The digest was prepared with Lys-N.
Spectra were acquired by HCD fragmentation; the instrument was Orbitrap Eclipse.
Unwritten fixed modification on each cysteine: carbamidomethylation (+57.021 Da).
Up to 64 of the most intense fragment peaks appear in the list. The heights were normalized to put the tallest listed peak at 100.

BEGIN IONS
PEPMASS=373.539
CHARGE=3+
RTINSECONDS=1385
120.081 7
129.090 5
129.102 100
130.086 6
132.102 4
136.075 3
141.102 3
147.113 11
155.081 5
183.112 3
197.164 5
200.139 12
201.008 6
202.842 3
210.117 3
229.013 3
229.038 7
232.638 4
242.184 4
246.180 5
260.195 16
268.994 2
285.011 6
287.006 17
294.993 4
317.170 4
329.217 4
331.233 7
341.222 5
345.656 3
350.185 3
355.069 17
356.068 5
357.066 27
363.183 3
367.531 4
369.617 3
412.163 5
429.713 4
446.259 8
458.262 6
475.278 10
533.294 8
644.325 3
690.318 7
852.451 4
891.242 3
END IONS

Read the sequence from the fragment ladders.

The precursor, m/z 373.539 with charge state 3+, has neutral mass 1117.595 Da.

The y-ion series, read from the C-terminus, with a start of 19.018 (water plus a proton):
y1 132.102: +113.084 = L/I
y2 260.195: +128.093 = K
y3 331.233: +71.038 = A
y4 446.259: +115.026 = D
y5 533.294: +87.035 = S
Gap from the last y ion to MH+: 585.31 = a stretch of undetermined residues

The b series is read from the N-terminus and starts from a proton (1.007):
b2 242.184: +241.177 = a gap (could be K + L/I, in either order)
b3 329.217: +87.033 = S
b4 458.262: +129.045 = E

Between the cleavages of b 458.262 and y 533.294, by the precursor mass: 128.05 = Q

The steps fix <241.177>SEQSDAKL, where a mass stands for residues that they leave open. Each L may be isoleucine.

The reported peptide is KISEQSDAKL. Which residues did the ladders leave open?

KI accounts for the 241.177 gap (calc. 241.179).
Its calculated mass is 1117.598 Da, and the precursor gives 1117.595.

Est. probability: 99%
Annotation:
- y2, 260.195
- y5, 533.294
- y4, 446.259
- y3, 331.233
- b4, 458.262
- prec-H2O+++, 367.531
- b3, 329.217
- b2, 242.184
- y1, 132.102
- y6-NH3, 644.325